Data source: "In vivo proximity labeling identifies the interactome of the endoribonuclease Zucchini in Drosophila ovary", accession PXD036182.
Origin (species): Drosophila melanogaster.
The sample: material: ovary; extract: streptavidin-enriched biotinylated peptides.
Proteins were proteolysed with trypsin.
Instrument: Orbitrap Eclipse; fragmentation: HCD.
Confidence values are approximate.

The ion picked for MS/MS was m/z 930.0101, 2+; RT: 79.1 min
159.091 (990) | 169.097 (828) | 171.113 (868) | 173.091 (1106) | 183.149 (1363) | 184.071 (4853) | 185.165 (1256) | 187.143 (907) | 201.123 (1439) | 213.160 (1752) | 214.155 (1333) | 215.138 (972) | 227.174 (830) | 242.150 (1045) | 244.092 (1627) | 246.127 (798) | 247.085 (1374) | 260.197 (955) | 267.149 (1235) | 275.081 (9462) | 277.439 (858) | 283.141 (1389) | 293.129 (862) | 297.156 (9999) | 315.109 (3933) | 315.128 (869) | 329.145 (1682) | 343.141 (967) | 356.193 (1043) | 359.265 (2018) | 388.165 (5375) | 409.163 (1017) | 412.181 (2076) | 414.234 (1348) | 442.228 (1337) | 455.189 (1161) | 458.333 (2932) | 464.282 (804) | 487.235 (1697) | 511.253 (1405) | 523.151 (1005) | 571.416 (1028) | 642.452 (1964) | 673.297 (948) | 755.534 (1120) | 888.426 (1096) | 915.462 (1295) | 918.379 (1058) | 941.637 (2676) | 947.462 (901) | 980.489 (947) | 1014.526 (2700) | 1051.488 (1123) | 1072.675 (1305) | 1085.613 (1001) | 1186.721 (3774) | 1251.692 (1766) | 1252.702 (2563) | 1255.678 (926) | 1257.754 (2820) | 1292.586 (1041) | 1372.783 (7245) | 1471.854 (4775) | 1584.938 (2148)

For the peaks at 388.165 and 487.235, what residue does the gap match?
Here the gap is 99.070, a match for valine (V) with its residue mass of 99.068.

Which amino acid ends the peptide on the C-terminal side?
Lysine, K.

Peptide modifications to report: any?
Yes. The peptide carries the following: carbamidomethylation on the N-terminus and carbamidomethylation on C2.

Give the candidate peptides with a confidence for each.
[+57.0215]-GC[+57.0215]IVDANMSVLALVVLK
Confidence: 0.90

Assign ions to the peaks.
275.08 b2; 1372.78 y13; 388.17 b3; 1471.85 y14; 1186.72 y11; 458.33 y4; 1257.75 y12; 941.64 y9; 1584.94 y15; 359.27 y3; 642.45 y6; 213.16 internal IV; 487.24 b4; 247.09 a2; 1072.68 y10; 185.17 internal IV-CO; 755.53 y7; 918.38 b8; 571.42 y5; 260.20 y2; 673.30 b6

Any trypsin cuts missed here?
No, none.

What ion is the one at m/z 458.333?
m/z 458.333, ion y4, the last 4 residues (VVLK), charge 1+.

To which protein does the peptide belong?
Small ribosomal subunit protein eS6 (RpS6, P29327), residues 99 to 115; number of other genes with the same peptide: 1.

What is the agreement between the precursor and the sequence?
Expected m/z 930.0101; deviation 0.0 ppm.